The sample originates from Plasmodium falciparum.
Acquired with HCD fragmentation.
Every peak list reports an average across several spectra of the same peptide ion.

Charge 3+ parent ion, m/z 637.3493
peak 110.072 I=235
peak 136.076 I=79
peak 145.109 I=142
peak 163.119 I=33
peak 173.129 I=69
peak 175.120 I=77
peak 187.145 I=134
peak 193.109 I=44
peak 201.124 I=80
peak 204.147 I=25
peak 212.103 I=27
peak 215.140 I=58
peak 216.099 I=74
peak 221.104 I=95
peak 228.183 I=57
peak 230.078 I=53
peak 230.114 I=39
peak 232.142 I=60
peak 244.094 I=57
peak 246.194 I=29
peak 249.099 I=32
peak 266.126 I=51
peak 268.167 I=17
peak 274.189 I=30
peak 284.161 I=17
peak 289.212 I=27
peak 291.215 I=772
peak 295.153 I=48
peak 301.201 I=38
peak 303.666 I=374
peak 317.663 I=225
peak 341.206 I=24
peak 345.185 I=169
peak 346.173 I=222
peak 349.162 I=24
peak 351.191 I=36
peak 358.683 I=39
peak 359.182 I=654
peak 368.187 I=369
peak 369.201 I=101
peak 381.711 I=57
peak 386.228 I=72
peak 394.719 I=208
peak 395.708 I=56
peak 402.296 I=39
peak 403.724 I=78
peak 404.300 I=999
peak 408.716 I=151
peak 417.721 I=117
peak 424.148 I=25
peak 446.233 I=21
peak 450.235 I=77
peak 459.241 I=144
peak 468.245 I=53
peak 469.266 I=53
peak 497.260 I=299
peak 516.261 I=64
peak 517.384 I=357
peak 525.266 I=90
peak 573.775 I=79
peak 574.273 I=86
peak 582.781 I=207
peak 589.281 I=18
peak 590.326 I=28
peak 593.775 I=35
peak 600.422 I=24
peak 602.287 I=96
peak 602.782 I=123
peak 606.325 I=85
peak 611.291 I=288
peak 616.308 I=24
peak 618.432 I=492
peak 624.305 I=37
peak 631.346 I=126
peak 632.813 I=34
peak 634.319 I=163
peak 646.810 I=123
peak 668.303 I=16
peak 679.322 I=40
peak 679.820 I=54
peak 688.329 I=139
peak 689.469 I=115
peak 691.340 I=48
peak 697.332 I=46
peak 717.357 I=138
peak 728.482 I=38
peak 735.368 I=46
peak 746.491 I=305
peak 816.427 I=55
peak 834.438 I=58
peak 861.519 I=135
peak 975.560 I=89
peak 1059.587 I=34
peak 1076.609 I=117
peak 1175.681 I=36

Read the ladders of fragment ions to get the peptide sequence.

In neutral form, the 3+ precursor at m/z 637.3493 has a mass of 1909.026 Da.

y series, read from the C-terminus, starting from water plus a proton (19.018):
y1 291.215: +272.197 = K(+144.10)
y2 404.300: +113.085 = L/I
y3 517.384: +113.084 = L/I
y4 618.432: +101.048 = T
y5 689.469: +71.037 = A
y6 746.491: +57.022 = G
y7 861.519: +115.028 = D
y8 975.560: +114.041 = N
y9 1076.609: +101.049 = T
y10 1175.681: +99.072 = V
Remaining mass between the last y ion and MH+: 734.35 = residues not identified by this step

b series, N-terminal residue first, counted from a proton (1.007):
b1 232.142: +231.135 = S with the terminal +144.10
b2 369.201: +137.059 = H
b3 497.260: +128.059 = Q
b4 634.319: +137.059 = H
b5 735.368: +101.049 = T
b6 834.438: +99.070 = V

Matched to (itraq4)-SHQHTVTNDGATILK(itraq4), 1909.026 Da calc. The steps do not tell L from I, so the letters chosen there are not shown by the ladders.

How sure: 99%
Marked peaks: y1 at 291.22, y2 at 404.30, y3 at 517.38, y4 at 618.43, y5 at 689.47, y6 at 746.49, y7 at 861.52, y8 at 975.56, y9 at 1076.61, y10 at 1175.68, b1 at 232.14, b2 at 369.20, b3 at 497.26, b4 at 634.32, b4 2+ at 317.66, b5 at 735.37, b5 2+ at 368.19, b6 at 834.44, b6 2+ at 417.72, b7 2+ at 468.25, b8 2+ at 525.27, b9 2+ at 582.78, b10 2+ at 611.29, b11 2+ at 646.81, b12 2+ at 697.33, y1-NH3 at 274.19, y4-H2O at 600.42, y6-H2O at 728.48, y9-NH3 at 1059.59, b2-H2O at 351.19, b4-H2O at 616.31, b5-H2O at 717.36, b5-H2O 2+ at 359.18, b6-H2O at 816.43, b6-H2O 2+ at 408.72, b7-H2O 2+ at 459.24, b8-H2O 2+ at 516.26, b9-H2O 2+ at 573.78, b9-NH3 2+ at 574.27, b10-H2O 2+ at 602.29, b10-NH3 2+ at 602.78, b12-H2O 2+ at 688.33, a1 at 204.15, a2 at 341.21, a3 at 469.27, a4 at 606.33, parent-H2O 3+ at 631.35, internal TV-CO at 173.13, internal TI-CO at 187.15, internal TV at 201.12, internal GAT-H2O at 212.10, internal TI at 215.14, internal TN at 216.10, internal ND at 230.08, internal GAT at 230.11, internal DGA at 244.09, internal HQ at 266.13, Imm-H at 110.07, intact tag at 145.11